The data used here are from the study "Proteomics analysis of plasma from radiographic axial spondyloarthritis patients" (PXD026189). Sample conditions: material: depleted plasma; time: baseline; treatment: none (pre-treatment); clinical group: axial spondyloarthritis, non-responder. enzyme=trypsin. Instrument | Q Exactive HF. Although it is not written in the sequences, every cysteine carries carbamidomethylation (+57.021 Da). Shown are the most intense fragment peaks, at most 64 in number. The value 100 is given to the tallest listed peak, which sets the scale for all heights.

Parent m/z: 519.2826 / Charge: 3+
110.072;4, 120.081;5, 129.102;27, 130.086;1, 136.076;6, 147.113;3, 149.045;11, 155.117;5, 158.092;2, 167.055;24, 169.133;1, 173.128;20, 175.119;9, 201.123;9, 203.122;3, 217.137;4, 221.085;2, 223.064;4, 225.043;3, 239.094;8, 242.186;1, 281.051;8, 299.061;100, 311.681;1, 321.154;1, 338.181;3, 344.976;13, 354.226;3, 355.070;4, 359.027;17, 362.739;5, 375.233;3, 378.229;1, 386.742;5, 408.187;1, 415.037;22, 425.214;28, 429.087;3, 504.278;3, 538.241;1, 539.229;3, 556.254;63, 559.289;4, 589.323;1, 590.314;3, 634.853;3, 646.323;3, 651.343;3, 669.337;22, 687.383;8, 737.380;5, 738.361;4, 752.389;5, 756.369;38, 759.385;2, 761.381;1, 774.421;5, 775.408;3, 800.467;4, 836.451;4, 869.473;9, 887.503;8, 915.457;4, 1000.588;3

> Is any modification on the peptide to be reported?
No modification to report.

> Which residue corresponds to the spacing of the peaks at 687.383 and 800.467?
The observed gap, 113.084, agrees with the residue mass of leucine or isoleucine (L/I), 113.084.

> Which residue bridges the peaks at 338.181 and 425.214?
The difference is 87.033, which corresponds to serine (S), residue mass 87.032.

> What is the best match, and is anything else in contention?
KLKEGMLSIMSYR
Match confidence: almost certain, 99%

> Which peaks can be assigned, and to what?
175.119 [y1], 338.181 [y2], 425.214 [y3], 556.254 [y4], 669.337 [y5], 756.369 [y6], 242.186 [b2], 687.383 [b6], 800.467 [b7], 887.503 [b8], 1000.588 [b9], 158.092 [y1-NH3], 321.154 [y2-NH3], 408.187 [y3-NH3], 538.241 [y4-H2O], 539.229 [y4-NH3], 738.361 [y6-H2O], 136.076 [imm Y]

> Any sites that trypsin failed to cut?
2: after K1 and K3.